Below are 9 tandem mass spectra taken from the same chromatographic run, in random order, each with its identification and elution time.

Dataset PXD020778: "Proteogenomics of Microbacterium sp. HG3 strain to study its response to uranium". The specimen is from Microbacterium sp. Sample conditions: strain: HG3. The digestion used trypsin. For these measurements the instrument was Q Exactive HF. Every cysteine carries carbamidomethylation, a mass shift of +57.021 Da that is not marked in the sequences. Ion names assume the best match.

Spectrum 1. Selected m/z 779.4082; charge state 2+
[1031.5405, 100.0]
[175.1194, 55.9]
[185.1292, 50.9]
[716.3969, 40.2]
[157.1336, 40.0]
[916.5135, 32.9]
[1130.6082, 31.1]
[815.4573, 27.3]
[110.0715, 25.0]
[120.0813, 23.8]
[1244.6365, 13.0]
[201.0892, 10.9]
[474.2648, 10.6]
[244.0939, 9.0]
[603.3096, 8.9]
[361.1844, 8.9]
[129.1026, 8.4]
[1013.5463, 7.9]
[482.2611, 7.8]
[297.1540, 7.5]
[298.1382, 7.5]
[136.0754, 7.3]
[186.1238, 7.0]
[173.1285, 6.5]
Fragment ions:
* 175.1194 = y1+
* 361.1844 = y3+
* 474.2648 = y4+
* 603.3096 = y5+
* 716.3969 = y6+
* 815.4573 = y7+
* 916.5135 = y8+
* 1031.5405 = y9+
* 1130.6082 = y10+
* 185.1292 = b2+
* 157.1336 = a2+
* 201.0892 = int AE
* 244.0939 = int EN
Best hit: LAENVDTVIEIADR (0.99)
Recorded at 75.2 min

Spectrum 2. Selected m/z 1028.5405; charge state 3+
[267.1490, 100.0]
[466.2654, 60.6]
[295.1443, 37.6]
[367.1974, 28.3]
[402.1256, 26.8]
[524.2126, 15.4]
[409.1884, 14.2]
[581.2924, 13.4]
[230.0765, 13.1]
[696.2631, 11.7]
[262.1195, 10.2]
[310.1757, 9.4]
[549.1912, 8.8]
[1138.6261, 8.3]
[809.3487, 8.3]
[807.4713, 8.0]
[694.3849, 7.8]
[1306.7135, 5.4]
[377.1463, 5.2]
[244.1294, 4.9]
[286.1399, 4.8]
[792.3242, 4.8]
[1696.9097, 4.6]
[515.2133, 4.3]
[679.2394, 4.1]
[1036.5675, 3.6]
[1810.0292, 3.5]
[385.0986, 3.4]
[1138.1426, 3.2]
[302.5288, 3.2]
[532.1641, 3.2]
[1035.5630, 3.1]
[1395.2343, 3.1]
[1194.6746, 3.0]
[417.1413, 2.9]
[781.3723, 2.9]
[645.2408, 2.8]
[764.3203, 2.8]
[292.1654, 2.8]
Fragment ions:
* 310.1757 = y2+
* 367.1974 = y3+
* 466.2654 = y4+
* 581.2924 = y5+
* 694.3849 = y6+
* 807.4713 = y7+
* 1035.5630 = y9+
* 1306.7135 = y11+
* 1138.1426 = y20++
* 1194.6746 = y21++
* 1395.2343 = y25++
* 295.1443 = b2+
* 409.1884 = b3+
* 524.2126 = b4+
* 696.2631 = b6+
* 809.3487 = b7+
* 292.1654 = y2-H2O+
* 679.2394 = b6-NH3+
* 792.3242 = b7-NH3+
* 267.1490 = a2+
* 230.0765 = int ND
* 262.1195 = int FN
* 286.1399 = int GDI
* 377.1463 = int FND
* 402.1256 = int NDGD
* 1036.5675 = y9+ isotope
Best hit: FFNDGDIIEGTIVKIDRDEVLLDVGYK (0.99)
Recorded at 111.2 min

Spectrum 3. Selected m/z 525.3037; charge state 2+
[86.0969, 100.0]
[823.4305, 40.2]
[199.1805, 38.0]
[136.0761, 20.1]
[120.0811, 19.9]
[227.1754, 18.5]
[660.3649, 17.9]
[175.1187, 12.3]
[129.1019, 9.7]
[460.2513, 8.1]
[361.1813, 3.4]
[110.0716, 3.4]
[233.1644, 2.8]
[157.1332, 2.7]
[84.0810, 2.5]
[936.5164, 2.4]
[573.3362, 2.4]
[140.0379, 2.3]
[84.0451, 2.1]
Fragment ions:
* 175.1187 = y1+
* 361.1813 = y3+
* 460.2513 = y4+
* 573.3362 = y5+
* 660.3649 = y6+
* 823.4305 = y7+
* 936.5164 = y8+
* 227.1754 = b2+
* 199.1805 = a2+
* 84.0451 = imm. E-H2O
* 86.0969 = imm. L/I
* 136.0761 = imm. Y
Best hit: ILYSLVGER (0.99)
Recorded at 55.2 min

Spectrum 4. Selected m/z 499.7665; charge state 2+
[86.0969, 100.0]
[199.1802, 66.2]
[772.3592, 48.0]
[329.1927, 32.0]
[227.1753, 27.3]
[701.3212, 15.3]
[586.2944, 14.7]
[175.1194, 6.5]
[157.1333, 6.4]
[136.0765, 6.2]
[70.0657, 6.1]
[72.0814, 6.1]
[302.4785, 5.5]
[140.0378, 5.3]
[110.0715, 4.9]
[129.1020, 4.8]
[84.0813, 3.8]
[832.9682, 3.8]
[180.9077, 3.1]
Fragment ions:
* 175.1194 = y1+
* 329.1927 = y3+
* 586.2944 = y6+
* 701.3212 = y7+
* 772.3592 = y8+
* 227.1753 = b2+
* 199.1802 = a2+
* 70.0657 = imm. P
* 86.0969 = imm. L/I
Best hit: LLADAADGPR (0.99)
Recorded at 23.8 min

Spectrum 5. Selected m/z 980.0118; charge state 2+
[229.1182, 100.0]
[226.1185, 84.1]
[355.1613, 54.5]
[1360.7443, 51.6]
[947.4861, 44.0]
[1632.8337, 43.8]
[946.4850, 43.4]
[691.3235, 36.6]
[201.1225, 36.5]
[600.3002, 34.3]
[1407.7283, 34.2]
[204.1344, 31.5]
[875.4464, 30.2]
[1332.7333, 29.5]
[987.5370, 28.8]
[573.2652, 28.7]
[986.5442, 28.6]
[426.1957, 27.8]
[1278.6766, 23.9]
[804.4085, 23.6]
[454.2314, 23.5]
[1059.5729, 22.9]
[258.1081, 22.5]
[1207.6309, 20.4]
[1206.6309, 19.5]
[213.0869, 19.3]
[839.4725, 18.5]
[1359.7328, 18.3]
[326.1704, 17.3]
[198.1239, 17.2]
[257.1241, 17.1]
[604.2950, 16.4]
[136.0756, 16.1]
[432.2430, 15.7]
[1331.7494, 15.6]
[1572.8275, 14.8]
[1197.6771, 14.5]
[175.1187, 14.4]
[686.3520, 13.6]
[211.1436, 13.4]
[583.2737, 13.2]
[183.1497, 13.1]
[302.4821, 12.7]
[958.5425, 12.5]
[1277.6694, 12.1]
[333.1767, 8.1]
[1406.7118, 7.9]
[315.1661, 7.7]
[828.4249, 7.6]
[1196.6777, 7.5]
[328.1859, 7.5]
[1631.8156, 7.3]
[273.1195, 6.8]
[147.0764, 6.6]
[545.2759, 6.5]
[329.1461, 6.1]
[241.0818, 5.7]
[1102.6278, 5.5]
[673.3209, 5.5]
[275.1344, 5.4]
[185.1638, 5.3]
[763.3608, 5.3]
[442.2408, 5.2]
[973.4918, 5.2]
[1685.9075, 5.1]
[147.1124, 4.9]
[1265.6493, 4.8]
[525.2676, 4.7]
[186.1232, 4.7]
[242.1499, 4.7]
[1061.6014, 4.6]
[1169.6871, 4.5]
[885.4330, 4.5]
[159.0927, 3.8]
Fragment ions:
* 147.1124 = y1+
* 204.1344 = y2+
* 333.1767 = y3+
* 432.2430 = y4+
* 604.2950 = y6+
* 691.3235 = y7+
* 804.4085 = y8+
* 875.4464 = y9+
* 946.4850 = y10+
* 1059.5729 = y11+
* 1206.6309 = y12+
* 1277.6694 = y13+
* 1406.7118 = y14+
* 1631.8156 = y16+
* 229.1182 = b2+
* 328.1859 = b3+
* 186.1232 = y2-H2O+
* 315.1661 = y3-H2O+
* 673.3209 = y7-H2O+
* 201.1225 = a2+
* 326.1704 = int EVP
* 329.1461 = int QEA
* 355.1613 = int PQE
* 426.1957 = int PQEA
* 454.2314 = int EVPQ
* 573.2652 = int PQEAF
* 686.3520 = int PQEAFI
* 947.4861 = y10+ isotope
* 1207.6309 = y12+ isotope
Best hit: VEVPQEAFIAALSGDVEGK (0.99)
Another precursor seems to contribute: ARVDALAAAFPLYPDLQQ [z=2] - y1+ 147.0764, y2+ 275.1344, b4+ 442.2408, y5+ 600.3002, y6+ 763.3608, b9+ 839.4725, y8+ 973.4918, b10+ 986.5442, b12+ 1196.6777, b13+ 1359.7328, y15+ 1632.8337
Recorded at 104.8 min

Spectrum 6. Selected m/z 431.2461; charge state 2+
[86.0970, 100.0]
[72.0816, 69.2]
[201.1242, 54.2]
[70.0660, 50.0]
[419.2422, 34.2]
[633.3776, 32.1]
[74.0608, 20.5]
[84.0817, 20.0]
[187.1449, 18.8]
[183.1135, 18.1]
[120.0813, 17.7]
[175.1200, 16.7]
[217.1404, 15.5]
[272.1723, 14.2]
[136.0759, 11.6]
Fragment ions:
* 175.1200 = y1+
* 272.1723 = y2+
* 419.2422 = y3+
* 633.3776 = y5+
* 201.1242 = a2+
* 70.0660 = imm. P
* 72.0816 = imm. V
* 74.0608 = imm. T
* 86.0970 = imm. L/I
* 120.0813 = imm. F
Best hit: EVTLFPR (0.95)
Recorded at 52.5 min

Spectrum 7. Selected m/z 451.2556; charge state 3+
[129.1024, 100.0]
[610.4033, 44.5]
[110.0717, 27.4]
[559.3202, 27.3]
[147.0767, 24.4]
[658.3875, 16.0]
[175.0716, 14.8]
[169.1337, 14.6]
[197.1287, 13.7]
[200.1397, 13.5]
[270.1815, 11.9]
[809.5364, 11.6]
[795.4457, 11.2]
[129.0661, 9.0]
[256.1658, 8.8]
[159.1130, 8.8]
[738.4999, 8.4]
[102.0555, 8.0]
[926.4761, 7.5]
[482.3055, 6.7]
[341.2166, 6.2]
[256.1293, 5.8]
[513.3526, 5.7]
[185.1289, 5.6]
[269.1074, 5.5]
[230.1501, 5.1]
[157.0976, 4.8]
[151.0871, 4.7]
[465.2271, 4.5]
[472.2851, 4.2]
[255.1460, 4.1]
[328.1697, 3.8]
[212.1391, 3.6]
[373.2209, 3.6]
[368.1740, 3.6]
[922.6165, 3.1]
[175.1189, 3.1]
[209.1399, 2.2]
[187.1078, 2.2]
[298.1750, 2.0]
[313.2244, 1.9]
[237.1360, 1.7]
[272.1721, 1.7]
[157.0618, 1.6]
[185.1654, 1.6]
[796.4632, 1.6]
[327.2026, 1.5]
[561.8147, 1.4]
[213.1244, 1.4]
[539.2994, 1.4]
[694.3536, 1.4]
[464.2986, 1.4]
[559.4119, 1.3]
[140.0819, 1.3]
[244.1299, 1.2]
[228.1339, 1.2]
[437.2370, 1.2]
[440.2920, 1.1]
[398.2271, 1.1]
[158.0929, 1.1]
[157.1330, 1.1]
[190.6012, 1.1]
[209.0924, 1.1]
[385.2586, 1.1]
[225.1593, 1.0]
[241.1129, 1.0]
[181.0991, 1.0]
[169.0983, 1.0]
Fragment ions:
* 175.1189 = y1+
* 272.1721 = y2+
* 373.2209 = y3+
* 472.2851 = y4+
* 559.3202 = y5+
* 658.3875 = y6+
* 795.4457 = y7+
* 398.2271 = y7++
* 230.1501 = b2+
* 327.2026 = b3+
* 158.0929 = y1-NH3+
* 255.1460 = y2-NH3+
* 228.1339 = y4-NH3++
* 212.1391 = b2-H2O+
* 213.1244 = b2-NH3+
* 539.2994 = b5-H2O+
* 298.1750 = int TPV
* 328.1697 = int PVM
* 368.1740 = int VMH
* 465.2271 = int PVMH
* 110.0717 = imm. H
Best hit: KTPVMHVSVTPR (0.99)
Another precursor seems to contribute: SSVGVIAKPPIRK [z=3] - b2+ 175.0716, y4+ 513.3526, y5+ 610.4033, y6+ 738.4999, y7+ 809.5364, y8+ 922.6165
Recorded at 16.2 min

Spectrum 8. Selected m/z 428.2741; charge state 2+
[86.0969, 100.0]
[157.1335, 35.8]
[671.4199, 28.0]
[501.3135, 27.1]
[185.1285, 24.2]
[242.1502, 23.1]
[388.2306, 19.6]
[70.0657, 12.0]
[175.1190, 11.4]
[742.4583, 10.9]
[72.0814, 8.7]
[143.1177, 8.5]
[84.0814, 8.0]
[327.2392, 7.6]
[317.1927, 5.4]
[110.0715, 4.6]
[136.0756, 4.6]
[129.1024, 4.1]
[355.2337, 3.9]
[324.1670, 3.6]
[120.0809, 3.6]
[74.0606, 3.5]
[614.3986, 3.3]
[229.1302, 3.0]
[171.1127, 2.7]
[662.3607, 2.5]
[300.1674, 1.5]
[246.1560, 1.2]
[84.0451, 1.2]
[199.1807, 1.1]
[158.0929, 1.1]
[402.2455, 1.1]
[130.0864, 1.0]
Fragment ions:
* 175.1190 = y1+
* 246.1560 = y2+
* 317.1927 = y3+
* 388.2306 = y4+
* 501.3135 = y5+
* 614.3986 = y6+
* 671.4199 = y7+
* 742.4583 = y8+
* 185.1285 = b2+
* 242.1502 = b3+
* 355.2337 = b4+
* 158.0929 = y1-NH3+
* 229.1302 = y2-NH3+
* 300.1674 = y3-NH3+
* 157.1335 = a2+
* 327.2392 = a4+
* 143.1177 = int GL-CO
* 171.1127 = int GL
* 86.0969 = imm. L/I
Best hit: LAGLLAAAR (0.99)
Recorded at 45.8 min

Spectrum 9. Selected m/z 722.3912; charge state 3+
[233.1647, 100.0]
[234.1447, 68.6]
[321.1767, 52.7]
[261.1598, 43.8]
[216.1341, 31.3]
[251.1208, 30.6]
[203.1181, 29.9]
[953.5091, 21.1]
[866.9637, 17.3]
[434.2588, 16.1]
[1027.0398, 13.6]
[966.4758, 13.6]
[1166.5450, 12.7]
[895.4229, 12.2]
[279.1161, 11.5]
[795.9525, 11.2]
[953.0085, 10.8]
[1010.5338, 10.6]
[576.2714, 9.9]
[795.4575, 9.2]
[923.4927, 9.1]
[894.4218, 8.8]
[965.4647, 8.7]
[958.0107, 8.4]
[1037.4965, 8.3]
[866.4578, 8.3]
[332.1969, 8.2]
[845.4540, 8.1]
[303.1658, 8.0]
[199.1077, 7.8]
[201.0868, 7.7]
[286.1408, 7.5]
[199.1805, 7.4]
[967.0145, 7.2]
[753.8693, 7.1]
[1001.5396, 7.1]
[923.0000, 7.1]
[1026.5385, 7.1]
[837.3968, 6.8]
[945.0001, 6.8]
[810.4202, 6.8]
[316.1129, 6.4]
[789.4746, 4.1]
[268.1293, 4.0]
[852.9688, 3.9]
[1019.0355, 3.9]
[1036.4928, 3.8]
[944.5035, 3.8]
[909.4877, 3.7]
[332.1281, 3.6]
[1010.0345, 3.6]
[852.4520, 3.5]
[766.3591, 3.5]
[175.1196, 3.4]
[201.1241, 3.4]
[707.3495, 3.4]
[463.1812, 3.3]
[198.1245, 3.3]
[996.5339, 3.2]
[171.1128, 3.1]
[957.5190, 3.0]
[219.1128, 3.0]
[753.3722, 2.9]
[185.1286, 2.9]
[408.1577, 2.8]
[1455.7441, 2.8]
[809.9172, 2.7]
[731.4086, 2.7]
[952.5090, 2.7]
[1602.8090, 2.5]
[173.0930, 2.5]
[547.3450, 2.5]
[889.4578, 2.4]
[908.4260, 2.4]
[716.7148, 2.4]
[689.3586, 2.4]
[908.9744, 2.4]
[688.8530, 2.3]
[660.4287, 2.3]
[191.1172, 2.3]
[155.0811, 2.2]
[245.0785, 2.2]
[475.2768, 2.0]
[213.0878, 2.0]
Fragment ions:
* 234.1447 = y2+
* 321.1767 = y3+
* 434.2588 = y4+
* 547.3450 = y5+
* 660.4287 = y6+
* 789.4746 = y7+
* 795.4575 = y13++
* 852.9688 = y14++
* 953.0085 = y16++
* 1026.5385 = y17++
* 261.1598 = b2+
* 332.1969 = b3+
* 576.2714 = b5+
* 689.3586 = b6+
* 845.4540 = b7+
* 688.8530 = b11++
* 753.3722 = b12++
* 809.9172 = b13++
* 866.4578 = b14++
* 923.0000 = b15++
* 1010.0345 = b17++
* 216.1341 = y2-H2O+
* 303.1658 = y3-H2O+
* 908.9744 = y15-NH3++
* 944.5035 = y16-NH3++
* 957.5190 = b16-H2O++
* 958.0107 = b16-NH3++
* 233.1647 = a2+
* 716.7148 = p-NH3+++
* 173.0930 = int AE-CO
* 191.1172 = int FA-CO
* 201.0868 = int AE
* 201.1241 = int IS
* 219.1128 = int FA
* 245.0785 = int ED
* 316.1129 = int AED
* 463.1812 = int FAED
* 795.9525 = y13++ isotope
* 945.0001 = y16-NH3++ isotope
* 953.5091 = y16++ isotope
* 1027.0398 = y17++ isotope
Best hit: IFAEDLRPYRDELIISSK (0.99)
Recorded at 67.8 min